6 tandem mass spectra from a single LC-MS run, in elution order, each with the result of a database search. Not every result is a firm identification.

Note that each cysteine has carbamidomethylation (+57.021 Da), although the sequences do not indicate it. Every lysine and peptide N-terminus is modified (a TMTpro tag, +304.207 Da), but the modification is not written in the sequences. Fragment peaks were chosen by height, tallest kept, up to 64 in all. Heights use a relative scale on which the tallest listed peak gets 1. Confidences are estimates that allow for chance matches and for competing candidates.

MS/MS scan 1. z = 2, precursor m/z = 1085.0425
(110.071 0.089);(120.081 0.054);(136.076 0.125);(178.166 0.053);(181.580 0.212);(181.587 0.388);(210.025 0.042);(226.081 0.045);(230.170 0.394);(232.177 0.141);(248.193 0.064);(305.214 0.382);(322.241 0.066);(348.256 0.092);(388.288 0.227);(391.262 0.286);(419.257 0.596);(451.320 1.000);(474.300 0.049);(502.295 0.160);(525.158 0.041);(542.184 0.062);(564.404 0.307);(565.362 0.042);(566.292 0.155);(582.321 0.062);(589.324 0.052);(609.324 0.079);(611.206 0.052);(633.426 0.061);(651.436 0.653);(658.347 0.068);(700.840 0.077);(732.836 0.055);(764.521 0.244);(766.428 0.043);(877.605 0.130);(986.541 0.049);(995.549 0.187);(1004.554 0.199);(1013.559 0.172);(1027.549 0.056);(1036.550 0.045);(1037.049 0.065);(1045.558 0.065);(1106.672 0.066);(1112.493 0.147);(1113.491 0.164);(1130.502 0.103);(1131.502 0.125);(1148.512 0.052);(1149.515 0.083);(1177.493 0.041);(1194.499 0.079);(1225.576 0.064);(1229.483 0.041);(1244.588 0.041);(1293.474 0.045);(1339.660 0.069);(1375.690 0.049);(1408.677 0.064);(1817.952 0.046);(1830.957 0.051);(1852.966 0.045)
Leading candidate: NM(ox)S(ph)SNENDIISLK - weak, 50%; or NM(ox)SS(ph)NENDIISLK - weak, 45%
Localization is not certain.
Explained peaks under the best match:
(110.071 0.089) <none>;(120.081 0.054) <none>;(136.076 0.125) <none>;(178.166 0.053) <none>;(181.580 0.212) <none>;(181.587 0.388) <none>;(210.025 0.042) <none>;(226.081 0.045) <none>;(230.170 0.394) <none>;(232.177 0.141) <none>;(248.193 0.064) <none>;(305.214 0.382) <whole tag>;(322.241 0.066) <none>;(348.256 0.092) <none>;(388.288 0.227) <none>;(391.262 0.286) <a1>;(419.257 0.596) <b1>;(451.320 1.000) <y1>;(474.300 0.049) <none>;(502.295 0.160) <b2-CH4SO>;(525.158 0.041) <none>;(542.184 0.062) <none>;(564.404 0.307) <y2>;(565.362 0.042) <none>;(566.292 0.155) <b2>;(582.321 0.062) <none>;(589.324 0.052) <none>;(609.324 0.079) <none>;(611.206 0.052) <none>;(633.426 0.061) <y3-H2O>;(651.436 0.653) <y3>;(658.347 0.068) <none>;(700.840 0.077) <none>;(732.836 0.055) <none>;(764.521 0.244) <y4>;(766.428 0.043) <none>;(877.605 0.130) <y5>;(986.541 0.049) <none>;(995.549 0.187) <none>;(1004.554 0.199) <none>;(1013.559 0.172) <none>;(1027.549 0.056) <none>;(1036.550 0.045) <none>;(1037.049 0.065) <none>;(1045.558 0.065) <none>;(1106.672 0.066) <y7>;(1112.493 0.147) <none>;(1113.491 0.164) <none>;(1130.502 0.103) <none>;(1131.502 0.125) <none>;(1148.512 0.052) <none>;(1149.515 0.083) <none>;(1177.493 0.041) <none>;(1194.499 0.079) <b8-H3PO4>;(1225.576 0.064) <none>;(1229.483 0.041) <none>;(1244.588 0.041) <none>;(1293.474 0.045) <none>;(1339.660 0.069) <none>;(1375.690 0.049) <none>;(1408.677 0.064) <none>;(1817.952 0.046) <none>;(1830.957 0.051) <none>;(1852.966 0.045) <none>

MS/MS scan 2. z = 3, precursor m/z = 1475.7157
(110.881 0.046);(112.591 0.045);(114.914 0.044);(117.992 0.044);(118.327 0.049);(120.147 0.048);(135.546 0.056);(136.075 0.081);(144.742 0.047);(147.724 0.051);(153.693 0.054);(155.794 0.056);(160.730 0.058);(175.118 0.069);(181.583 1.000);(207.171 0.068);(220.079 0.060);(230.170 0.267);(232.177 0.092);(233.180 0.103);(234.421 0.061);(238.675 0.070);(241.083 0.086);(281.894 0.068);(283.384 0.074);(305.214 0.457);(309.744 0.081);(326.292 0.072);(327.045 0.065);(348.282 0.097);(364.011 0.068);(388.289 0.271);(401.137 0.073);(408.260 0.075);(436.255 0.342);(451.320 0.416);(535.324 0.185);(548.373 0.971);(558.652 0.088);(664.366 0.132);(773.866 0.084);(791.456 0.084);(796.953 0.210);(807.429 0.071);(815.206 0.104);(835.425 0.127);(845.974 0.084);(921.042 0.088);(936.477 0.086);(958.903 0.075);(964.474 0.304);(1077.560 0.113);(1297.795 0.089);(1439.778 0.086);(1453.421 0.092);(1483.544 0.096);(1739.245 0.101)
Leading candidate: MVEGNEIKT(ph)PIIQSEMDNNDQENSTQNEPK - strong, 85%
Molecular formula: C163[13C]21H302N43[15N]6O69PS2
Explained peaks:
(110.881 0.046) <none>;(112.591 0.045) <none>;(114.914 0.044) <none>;(117.992 0.044) <none>;(118.327 0.049) <none>;(120.147 0.048) <none>;(135.546 0.056) <none>;(136.075 0.081) <none>;(144.742 0.047) <none>;(147.724 0.051) <none>;(153.693 0.054) <none>;(155.794 0.056) <none>;(160.730 0.058) <none>;(175.118 0.069) <none>;(181.583 1.000) <none>;(207.171 0.068) <none>;(220.079 0.060) <none>;(230.170 0.267) <none>;(232.177 0.092) <none>;(233.180 0.103) <none>;(234.421 0.061) <none>;(238.675 0.070) <none>;(241.083 0.086) <none>;(281.894 0.068) <none>;(283.384 0.074) <none>;(305.214 0.457) <whole tag>;(309.744 0.081) <none>;(326.292 0.072) <none>;(327.045 0.065) <none>;(348.282 0.097) <none>;(364.011 0.068) <none>;(388.289 0.271) <none>;(401.137 0.073) <none>;(408.260 0.075) <a1>;(436.255 0.342) <b1>;(451.320 0.416) <y1>;(535.324 0.185) <b2>;(548.373 0.971) <y2>;(558.652 0.088) <none>;(664.366 0.132) <b3>;(773.866 0.084) <none>;(791.456 0.084) <y4>;(796.953 0.210) <b9-H3PO4++>;(807.429 0.071) <none>;(815.206 0.104) <none>;(835.425 0.127) <b5>;(845.974 0.084) <none>;(921.042 0.088) <none>;(936.477 0.086) <a6>;(958.903 0.075) <none>;(964.474 0.304) <b6>;(1077.560 0.113) <b7>;(1297.795 0.089) <none>;(1439.778 0.086) <none>;(1453.421 0.092) <none>;(1483.544 0.096) <none>;(1739.245 0.101) <none>

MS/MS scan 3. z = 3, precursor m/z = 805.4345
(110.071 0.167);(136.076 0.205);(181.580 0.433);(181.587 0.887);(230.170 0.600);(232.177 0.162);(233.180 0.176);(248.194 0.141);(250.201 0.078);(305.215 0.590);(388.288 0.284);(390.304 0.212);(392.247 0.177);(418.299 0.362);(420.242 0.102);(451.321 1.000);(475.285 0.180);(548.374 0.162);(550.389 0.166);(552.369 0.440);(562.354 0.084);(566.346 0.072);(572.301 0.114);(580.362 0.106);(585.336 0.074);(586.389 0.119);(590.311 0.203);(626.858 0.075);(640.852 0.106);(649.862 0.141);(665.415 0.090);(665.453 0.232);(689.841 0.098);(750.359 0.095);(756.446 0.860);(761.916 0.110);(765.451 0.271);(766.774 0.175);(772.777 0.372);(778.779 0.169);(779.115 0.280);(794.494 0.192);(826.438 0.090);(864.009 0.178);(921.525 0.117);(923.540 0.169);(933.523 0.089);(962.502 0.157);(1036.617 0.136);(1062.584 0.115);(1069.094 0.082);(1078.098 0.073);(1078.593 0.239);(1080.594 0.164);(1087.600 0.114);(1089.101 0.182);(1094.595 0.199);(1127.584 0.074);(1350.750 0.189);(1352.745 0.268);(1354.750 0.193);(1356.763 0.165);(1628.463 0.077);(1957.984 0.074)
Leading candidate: ST(ph)DKEEIEELTK - strong, 95%
Molecular formula: C83[13C]21H176N17[15N]6O38P
Explained peaks:
(110.071 0.167) <none>;(136.076 0.205) <none>;(181.580 0.433) <none>;(181.587 0.887) <none>;(230.170 0.600) <none>;(232.177 0.162) <none>;(233.180 0.176) <none>;(248.194 0.141) <none>;(250.201 0.078) <none>;(305.215 0.590) <whole tag>;(388.288 0.284) <none>;(390.304 0.212) <none>;(392.247 0.177) <b1>;(418.299 0.362) <none>;(420.242 0.102) <none>;(451.321 1.000) <y1>;(475.285 0.180) <b2-H3PO4>;(548.374 0.162) <none>;(550.389 0.166) <none>;(552.369 0.440) <y2>;(562.354 0.084) <none>;(566.346 0.072) <none>;(572.301 0.114) <none>;(580.362 0.106) <none>;(585.336 0.074) <none>;(586.389 0.119) <none>;(590.311 0.203) <b3-H3PO4>;(626.858 0.075) <none>;(640.852 0.106) <b6-H3PO4++>;(649.862 0.141) <none>;(665.415 0.090) <none>;(665.453 0.232) <y3>;(689.841 0.098) <b6++>;(750.359 0.095) <none>;(756.446 0.860) <none>;(761.916 0.110) <b8-H3PO4++>;(765.451 0.271) <none>;(766.774 0.175) <none>;(772.777 0.372) <p-H3PO4+++>;(778.779 0.169) <none>;(779.115 0.280) <none>;(794.494 0.192) <y4>;(826.438 0.090) <b9-H3PO4++>;(864.009 0.178) <y9++>;(921.525 0.117) <y10++>;(923.540 0.169) <y5>;(933.523 0.089) <none>;(962.502 0.157) <none>;(1036.617 0.136) <y6>;(1062.584 0.115) <none>;(1069.094 0.082) <none>;(1078.098 0.073) <none>;(1078.593 0.239) <none>;(1080.594 0.164) <none>;(1087.600 0.114) <none>;(1089.101 0.182) <none>;(1094.595 0.199) <none>;(1127.584 0.074) <none>;(1350.750 0.189) <none>;(1352.745 0.268) <none>;(1354.750 0.193) <none>;(1356.763 0.165) <none>;(1628.463 0.077) <none>;(1957.984 0.074) <none>

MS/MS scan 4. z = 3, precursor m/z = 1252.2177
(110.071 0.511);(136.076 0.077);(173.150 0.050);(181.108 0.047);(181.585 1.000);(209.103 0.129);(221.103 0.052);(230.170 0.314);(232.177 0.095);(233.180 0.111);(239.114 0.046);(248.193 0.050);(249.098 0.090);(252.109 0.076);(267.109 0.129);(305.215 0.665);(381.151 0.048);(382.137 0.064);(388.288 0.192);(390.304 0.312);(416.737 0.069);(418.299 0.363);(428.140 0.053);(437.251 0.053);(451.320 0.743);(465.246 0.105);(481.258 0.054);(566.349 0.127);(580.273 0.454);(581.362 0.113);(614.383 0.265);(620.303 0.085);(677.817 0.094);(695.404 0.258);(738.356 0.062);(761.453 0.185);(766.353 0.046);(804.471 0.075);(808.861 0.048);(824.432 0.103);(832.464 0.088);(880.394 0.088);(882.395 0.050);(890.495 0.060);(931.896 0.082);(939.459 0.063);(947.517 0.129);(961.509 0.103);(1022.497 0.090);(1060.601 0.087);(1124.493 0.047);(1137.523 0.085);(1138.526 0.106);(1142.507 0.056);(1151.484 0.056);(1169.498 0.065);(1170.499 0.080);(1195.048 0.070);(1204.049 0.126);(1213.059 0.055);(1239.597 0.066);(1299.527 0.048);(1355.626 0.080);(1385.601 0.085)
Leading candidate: IYNHEYDDFDEDEHAS(ph)TNDLGEFYK - moderate, 70%; or IYNHEYDDFDEDEHAST(ph)NDLGEFYK - very weak, 30%
Localization is not certain.
Explained peaks under the best match:
(110.071 0.511) <Imm-H>;(136.076 0.077) <Imm-Y>;(173.150 0.050) <none>;(181.108 0.047) <none>;(181.585 1.000) <none>;(209.103 0.129) <none>;(221.103 0.052) <none>;(230.170 0.314) <none>;(232.177 0.095) <none>;(233.180 0.111) <none>;(239.114 0.046) <none>;(248.193 0.050) <none>;(249.098 0.090) <none>;(252.109 0.076) <none>;(267.109 0.129) <none>;(305.215 0.665) <whole tag>;(381.151 0.048) <int. NHE>;(382.137 0.064) <int. DEH>;(388.288 0.192) <none>;(390.304 0.312) <a1>;(416.737 0.069) <b4++>;(418.299 0.363) <b1>;(428.140 0.053) <none>;(437.251 0.053) <none>;(451.320 0.743) <y1>;(465.246 0.105) <none>;(481.258 0.054) <b5++>;(566.349 0.127) <none>;(580.273 0.454) <none>;(581.362 0.113) <b2>;(614.383 0.265) <y2>;(620.303 0.085) <b7++>;(677.817 0.094) <b8++>;(695.404 0.258) <b3>;(738.356 0.062) <none>;(761.453 0.185) <y3>;(766.353 0.046) <none>;(804.471 0.075) <a4>;(808.861 0.048) <b10++>;(824.432 0.103) <none>;(832.464 0.088) <b4>;(880.394 0.088) <none>;(882.395 0.050) <none>;(890.495 0.060) <y4>;(931.896 0.082) <none>;(939.459 0.063) <none>;(947.517 0.129) <y5>;(961.509 0.103) <b5>;(1022.497 0.090) <none>;(1060.601 0.087) <y6>;(1124.493 0.047) <none>;(1137.523 0.085) <none>;(1138.526 0.106) <none>;(1142.507 0.056) <none>;(1151.484 0.056) <none>;(1169.498 0.065) <none>;(1170.499 0.080) <none>;(1195.048 0.070) <none>;(1204.049 0.126) <none>;(1213.059 0.055) <none>;(1239.597 0.066) <b7>;(1299.527 0.048) <none>;(1355.626 0.080) <none>;(1385.601 0.085) <none>

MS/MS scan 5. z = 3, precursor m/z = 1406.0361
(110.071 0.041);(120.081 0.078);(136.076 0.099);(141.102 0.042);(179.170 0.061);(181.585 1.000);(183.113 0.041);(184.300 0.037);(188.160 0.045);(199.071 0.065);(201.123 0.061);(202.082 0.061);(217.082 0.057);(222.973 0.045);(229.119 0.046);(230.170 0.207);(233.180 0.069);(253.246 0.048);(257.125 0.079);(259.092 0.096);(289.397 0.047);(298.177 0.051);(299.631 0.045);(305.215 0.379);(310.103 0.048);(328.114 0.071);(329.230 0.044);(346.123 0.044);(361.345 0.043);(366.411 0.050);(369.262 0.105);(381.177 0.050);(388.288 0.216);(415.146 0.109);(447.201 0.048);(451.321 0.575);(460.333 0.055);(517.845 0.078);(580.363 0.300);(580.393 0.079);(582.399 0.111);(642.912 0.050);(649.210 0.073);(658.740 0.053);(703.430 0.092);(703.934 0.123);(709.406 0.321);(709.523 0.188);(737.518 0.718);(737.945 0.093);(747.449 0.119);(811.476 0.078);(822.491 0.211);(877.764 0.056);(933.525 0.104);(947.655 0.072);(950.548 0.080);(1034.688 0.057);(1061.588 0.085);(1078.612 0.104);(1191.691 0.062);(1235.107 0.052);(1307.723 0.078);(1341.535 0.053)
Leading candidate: KPLSIEES(ph)FENSEESEESVADIQQLEEK - strong, 85%
Molecular formula: C160[13C]21H291N36[15N]6O69P
Explained peaks:
(110.071 0.041) <none>;(120.081 0.078) <Imm-F>;(136.076 0.099) <none>;(141.102 0.042) <none>;(179.170 0.061) <none>;(181.585 1.000) <none>;(183.113 0.041) <int. LS-H2O>;(184.300 0.037) <none>;(188.160 0.045) <none>;(199.071 0.065) <int. SE-H2O>;(201.123 0.061) <int. LS>;(202.082 0.061) <int. NS>;(217.082 0.057) <int. SE>;(222.973 0.045) <none>;(229.119 0.046) <int. DI>;(230.170 0.207) <none>;(233.180 0.069) <none>;(253.246 0.048) <none>;(257.125 0.079) <int. QQ>;(259.092 0.096) <int. EE>;(289.397 0.047) <none>;(298.177 0.051) <int. PLS>;(299.631 0.045) <none>;(305.215 0.379) <whole tag>;(310.103 0.048) <none>;(328.114 0.071) <int. SEE-H2O>;(329.230 0.044) <none>;(346.123 0.044) <int. SEE>;(361.345 0.043) <none>;(366.411 0.050) <none>;(369.262 0.105) <b1++>;(381.177 0.050) <none>;(388.288 0.216) <none>;(415.146 0.109) <none>;(447.201 0.048) <none>;(451.321 0.575) <y1>;(460.333 0.055) <none>;(517.845 0.078) <b4++>;(580.363 0.300) <y2>;(580.393 0.079) <none>;(582.399 0.111) <none>;(642.912 0.050) <none>;(649.210 0.073) <none>;(658.740 0.053) <none>;(703.430 0.092) <b7++>;(703.934 0.123) <b7++ M+1>;(709.406 0.321) <y3>;(709.523 0.188) <a1>;(737.518 0.718) <b1>;(737.945 0.093) <b8-H3PO4++>;(747.449 0.119) <none>;(811.476 0.078) <b9-H3PO4++>;(822.491 0.211) <y4>;(877.764 0.056) <none>;(933.525 0.104) <y5-NH3>;(947.655 0.072) <b3>;(950.548 0.080) <y5>;(1034.688 0.057) <b4>;(1061.588 0.085) <y6-NH3>;(1078.612 0.104) <y6>;(1191.691 0.062) <y7>;(1235.107 0.052) <none>;(1307.723 0.078) <none>;(1341.535 0.053) <none>

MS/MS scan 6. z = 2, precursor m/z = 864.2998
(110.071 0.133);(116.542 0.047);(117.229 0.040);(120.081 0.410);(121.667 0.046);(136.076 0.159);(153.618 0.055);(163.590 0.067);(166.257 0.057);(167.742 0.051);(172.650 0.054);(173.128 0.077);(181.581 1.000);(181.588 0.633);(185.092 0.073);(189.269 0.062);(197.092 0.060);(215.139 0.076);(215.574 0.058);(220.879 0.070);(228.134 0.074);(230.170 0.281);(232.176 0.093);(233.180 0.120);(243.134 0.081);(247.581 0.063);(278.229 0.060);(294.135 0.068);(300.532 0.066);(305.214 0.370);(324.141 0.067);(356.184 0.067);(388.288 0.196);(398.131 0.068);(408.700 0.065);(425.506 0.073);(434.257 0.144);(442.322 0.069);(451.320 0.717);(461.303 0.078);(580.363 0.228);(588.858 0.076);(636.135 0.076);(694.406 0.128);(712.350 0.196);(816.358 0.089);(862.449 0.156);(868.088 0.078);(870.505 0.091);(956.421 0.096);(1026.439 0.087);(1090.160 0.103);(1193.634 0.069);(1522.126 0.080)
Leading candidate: none found

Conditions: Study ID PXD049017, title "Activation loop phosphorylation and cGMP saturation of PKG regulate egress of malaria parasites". Biological source: Plasmodium falciparum 3D7. Sample details: strain: 3D7; material: schizonts; treatment: compound 2 for 2 h then washout for 15 min; extract: phosphopeptides (SMOAC TiO2 and Fe-NTA), high pH reversed-phase fraction; tmt mix: PKG-GFP control, pkg T695A and pkg T695E lines (rapamycin treated), 3 biological x 2 technical replicates; fraction: 4. Proteolysis: trypsin. Instrument: Orbitrap Eclipse, HCD.